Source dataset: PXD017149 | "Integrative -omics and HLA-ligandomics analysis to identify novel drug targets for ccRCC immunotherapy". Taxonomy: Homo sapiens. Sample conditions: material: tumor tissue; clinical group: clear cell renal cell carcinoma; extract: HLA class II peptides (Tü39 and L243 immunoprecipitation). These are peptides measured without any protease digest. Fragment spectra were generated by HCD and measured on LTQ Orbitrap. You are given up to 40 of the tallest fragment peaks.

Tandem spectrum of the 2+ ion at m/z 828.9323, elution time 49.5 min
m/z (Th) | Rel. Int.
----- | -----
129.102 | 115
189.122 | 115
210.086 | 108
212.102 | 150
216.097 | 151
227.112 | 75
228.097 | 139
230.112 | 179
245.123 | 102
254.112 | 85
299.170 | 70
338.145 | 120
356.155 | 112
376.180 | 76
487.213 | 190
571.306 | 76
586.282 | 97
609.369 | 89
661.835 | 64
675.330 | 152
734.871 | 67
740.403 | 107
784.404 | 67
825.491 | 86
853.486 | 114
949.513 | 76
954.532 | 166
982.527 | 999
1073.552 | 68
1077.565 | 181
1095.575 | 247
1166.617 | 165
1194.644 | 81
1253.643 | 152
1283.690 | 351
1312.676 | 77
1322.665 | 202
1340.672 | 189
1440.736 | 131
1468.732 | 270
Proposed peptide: GSTQPIRIEPSSSQVA
Confidence: high
Modified residues: none | Formula: C69H117N21O26 | Calculated monoisotopic mass: 1655.8479 Da | Mass error: +1.3 ppm | Explained intensity: 78% | Source protein: Basement membrane-specific heparan sulfate proteoglycan core protein (HSPG2, P98160) | Position in protein: 2338-2353 | Species: Homo sapiens | Observed mass: 1655.850 Da
Assigned peaks:
mz,ion
189.122,y2
675.330,y7
1073.552,y10
1283.690,y12
740.403,b7
853.486,b8
982.527,b9
1166.617,b11
1253.643,b12
1340.672,b13
1468.732,b14
734.871,b14++
784.404,b15++
299.170,y3-H2O
228.097,b3-H2O
356.155,b4-H2O
1322.665,b13-H2O
661.835,b13-H2O++
825.491,a8
954.532,a9
1312.676,a13
1440.736,a14
212.102,internal-TQ-H2O
216.097,internal-SQ
230.112,internal-TQ
487.213,internal-PSSSQ
586.282,internal-PSSSQV
609.369,internal-PIRIE